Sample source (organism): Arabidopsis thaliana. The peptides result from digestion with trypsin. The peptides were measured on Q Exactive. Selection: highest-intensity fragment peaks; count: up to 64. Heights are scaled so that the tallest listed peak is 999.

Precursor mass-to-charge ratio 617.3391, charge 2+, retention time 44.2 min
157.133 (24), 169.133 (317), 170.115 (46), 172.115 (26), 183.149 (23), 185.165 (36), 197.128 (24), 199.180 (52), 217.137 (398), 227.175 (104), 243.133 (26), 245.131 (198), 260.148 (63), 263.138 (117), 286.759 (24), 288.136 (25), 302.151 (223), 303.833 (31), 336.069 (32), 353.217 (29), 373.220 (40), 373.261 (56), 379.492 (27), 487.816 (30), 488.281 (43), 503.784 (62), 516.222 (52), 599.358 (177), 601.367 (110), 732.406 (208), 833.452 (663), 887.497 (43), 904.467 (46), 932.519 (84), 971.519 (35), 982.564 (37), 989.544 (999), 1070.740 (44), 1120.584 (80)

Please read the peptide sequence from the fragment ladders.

In neutral form, the 2+ precursor at m/z 617.3391 has a mass of 1232.664 Da.

y series, C-terminal end first, starting from the mass of water plus a proton (19.018):
y ion 488.281: +469.263 = a gap of unknown composition
y ion 601.367: +113.086 = L/I
y ion 732.406: +131.039 = M
y ion 833.452: +101.046 = T
y ion 932.519: +99.067 = V
y ion 989.544: +57.025 = G
y ion 1120.584: +131.040 = M
Gap between the last y ion and the whole peptide (MH+): 113.09 = L/I

Starting from a proton (1.007), the b series reads from the N-terminus:
b2 245.131: +244.124 = a gap, perhaps F + P, or L/I + M
b3 302.151: +57.020 = G

Reading, N- to C-terminus: LMGVTML{469.263} (unresolved stretches are given as masses). Mass does not tell L from I, so L stands for either.

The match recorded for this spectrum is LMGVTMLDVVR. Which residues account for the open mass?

DVVR weighs 469.265, for the gap of 469.263.
Total: 1232.662 Da calculated, 1232.664 Da from the precursor.

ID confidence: almost certain
Marked peaks: 217.137 = a2 | 245.131 = b2 | 288.136 = int MGV | 302.151 = b3 | 488.281 = y4 | 601.367 = y5 | 732.406 = y6 | 833.452 = y7 | 932.519 = y8 | 989.544 = y9 | 1120.584 = y10